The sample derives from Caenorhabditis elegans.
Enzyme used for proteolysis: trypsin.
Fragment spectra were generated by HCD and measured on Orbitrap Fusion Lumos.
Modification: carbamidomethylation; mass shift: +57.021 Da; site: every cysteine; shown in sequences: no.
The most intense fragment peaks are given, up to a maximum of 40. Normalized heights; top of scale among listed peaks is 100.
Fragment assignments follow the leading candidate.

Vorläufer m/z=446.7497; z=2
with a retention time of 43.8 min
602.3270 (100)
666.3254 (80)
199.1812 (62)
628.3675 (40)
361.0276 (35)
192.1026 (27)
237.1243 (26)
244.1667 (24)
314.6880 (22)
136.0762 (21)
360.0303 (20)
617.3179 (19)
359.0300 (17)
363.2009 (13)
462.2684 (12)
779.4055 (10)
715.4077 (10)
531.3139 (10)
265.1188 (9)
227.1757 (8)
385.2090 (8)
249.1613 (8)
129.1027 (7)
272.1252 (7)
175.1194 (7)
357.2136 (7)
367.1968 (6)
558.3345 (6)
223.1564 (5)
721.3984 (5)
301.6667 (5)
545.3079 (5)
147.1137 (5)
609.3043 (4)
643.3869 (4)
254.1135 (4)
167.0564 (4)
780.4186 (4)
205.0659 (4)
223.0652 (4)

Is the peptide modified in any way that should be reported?
Yes. On the peptide: oxidation on M4.

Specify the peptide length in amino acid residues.
8 residues.

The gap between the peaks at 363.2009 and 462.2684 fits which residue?
The match is valine (V): gap 99.0675, residue mass 99.0684.

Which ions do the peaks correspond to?
y1 +R 175.12, y3 +TS 363.20, y4 +V 462.27, y5 +M[Oxidation] 609.30, y6 +G 666.33, y7 +I 779.41, b2 +LI 227.18, y5-CH4SO 545.31, y6-CH4SO 602.33, y7-CH4SO 715.41, a2 199.18

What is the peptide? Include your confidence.
1. LIGM[Oxidation]VTSR - 99%

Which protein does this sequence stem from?
Inosine-5'-monophosphate dehydrogenase (T22D1.3, Q9GZH3), residues 157 to 164 (shared; other genes: 1).

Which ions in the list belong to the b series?
b2.

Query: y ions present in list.
y1, y3, y4, y5, y6 and y7.

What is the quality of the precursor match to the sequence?
Calculated m/z 446.7497 implies an error of +0.1 ppm.